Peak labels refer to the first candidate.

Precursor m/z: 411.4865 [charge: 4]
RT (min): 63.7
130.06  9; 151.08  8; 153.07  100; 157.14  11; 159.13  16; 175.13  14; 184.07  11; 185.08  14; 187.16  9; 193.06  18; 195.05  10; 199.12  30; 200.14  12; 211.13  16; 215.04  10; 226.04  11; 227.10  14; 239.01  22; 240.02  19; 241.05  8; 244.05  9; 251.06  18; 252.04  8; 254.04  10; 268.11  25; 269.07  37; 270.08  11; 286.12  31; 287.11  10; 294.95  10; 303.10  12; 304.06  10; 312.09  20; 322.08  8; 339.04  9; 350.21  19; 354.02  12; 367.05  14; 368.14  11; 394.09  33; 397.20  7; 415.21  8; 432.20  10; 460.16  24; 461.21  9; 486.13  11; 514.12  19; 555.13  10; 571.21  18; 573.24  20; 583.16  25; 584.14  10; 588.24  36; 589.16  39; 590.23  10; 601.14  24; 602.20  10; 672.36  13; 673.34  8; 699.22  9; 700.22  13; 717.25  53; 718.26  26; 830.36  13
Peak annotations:
ion	m/z
b3++	193.06
b2-NH3	269.07
b2	286.12
y2	303.10
b3-H2O	367.05
y3-NH3	415.21
y3	432.20
a4	486.13
b4	514.12
y5-NH3	571.21
b5-H2O	583.16
y5	588.24
b5	601.14
b5 isotope	602.20
b6	700.22
y6	717.25
y6 isotope	718.26
y7	830.36
Candidate sequences: {"ERVESVLIEGVERK": "99%"}
Molecular formula: C70H123N21O24; Error: +7.2 ppm; Matched intensity: 34%; Bonds covered: 10 of 13; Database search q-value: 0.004; Residues whose order the peaks leave open: E1-R2, G10-V11, R13-K14

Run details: Organisms in this study: Vibrio cholerae O1 biovar El Tor str. N16961 and Vibrio phage ICP1_2006_E. The sample: strain: ICP1_2006_Dha_E deltaCRISPR deltacas2-3; material: purified ICP1 virions; genotype: PLE-negative host; treatment: infection with ICP1_2006_Dha_E deltaCRISPR deltacas2-3 at MOI 2.5. Protein cleavage by trypsin. The peptide ions were fragmented by HCD; the mass spectrometer was Orbitrap Fusion Lumos. Fragments were measured at unit resolution, so match them within 0.5 m/z.